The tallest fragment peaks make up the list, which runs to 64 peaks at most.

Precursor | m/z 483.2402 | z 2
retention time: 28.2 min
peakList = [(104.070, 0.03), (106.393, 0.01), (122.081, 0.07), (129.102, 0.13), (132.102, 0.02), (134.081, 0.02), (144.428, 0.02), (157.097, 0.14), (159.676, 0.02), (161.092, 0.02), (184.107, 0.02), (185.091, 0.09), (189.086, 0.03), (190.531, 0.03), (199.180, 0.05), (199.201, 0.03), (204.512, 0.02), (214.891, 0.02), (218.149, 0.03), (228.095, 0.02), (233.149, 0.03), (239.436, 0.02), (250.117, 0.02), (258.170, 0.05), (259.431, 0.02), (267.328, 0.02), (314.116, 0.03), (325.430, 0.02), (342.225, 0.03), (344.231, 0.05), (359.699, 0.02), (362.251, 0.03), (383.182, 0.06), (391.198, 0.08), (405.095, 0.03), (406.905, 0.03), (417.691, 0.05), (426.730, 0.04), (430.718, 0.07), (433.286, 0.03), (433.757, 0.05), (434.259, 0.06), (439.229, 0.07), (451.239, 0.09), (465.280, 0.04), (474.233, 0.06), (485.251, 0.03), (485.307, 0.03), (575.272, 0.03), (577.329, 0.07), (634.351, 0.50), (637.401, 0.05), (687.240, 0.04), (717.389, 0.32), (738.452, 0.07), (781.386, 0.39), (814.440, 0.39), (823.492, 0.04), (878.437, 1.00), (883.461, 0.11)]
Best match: SPM(+15.99)GTRSTL - 99%
Elemental formula: C38H68N12O15S; Calculated monoisotopic mass: 964.4648 Da; Error: +1.1 ppm; Intensity explained: 67%; Cleavages seen: 6 of 8; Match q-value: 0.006; Neutral mass: 964.466 Da; Order taken from the database: T5-S7
Interpreted peaks:
| m/z | ion |
|---|---|
| 132.102 | y1+ |
| 233.149 | y2+ |
| 577.329 | y5+ |
| 634.351 | y6+ |
| 781.386 | y7+ |
| 391.198 | y7++ |
| 878.437 | y8+ |
| 185.091 | b2+ |
| 417.691 | b8++ |
| 717.389 | y7-CH4SO+ |
| 814.440 | y8-CH4SO+ |
| 430.718 | y8-H2O++ |
| 314.116 | b3-H2O+ |
| 157.097 | a2+ |
| 451.239 | p-CH4SO++ |
| 474.233 | p-H2O++ |
| 161.092 | int. ST-CO |
| 189.086 | int. ST |

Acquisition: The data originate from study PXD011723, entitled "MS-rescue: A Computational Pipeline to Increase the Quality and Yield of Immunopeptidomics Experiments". The sample was obtained from Homo sapiens. Conditions of this sample: strain: Jurkat; material: cells; health: T-cell acute lymphoblastic leukemia; treatment: lysis with Triton X-100; dose: 0.113% (w/v); detergent concentration: high relative to critical micelle concentration; extract: HLA class I immunoprecipitation (W6/32); fraction: pooled even fractions. Digestion protocol: none (no protease). The measurements were made on Orbitrap Fusion Lumos.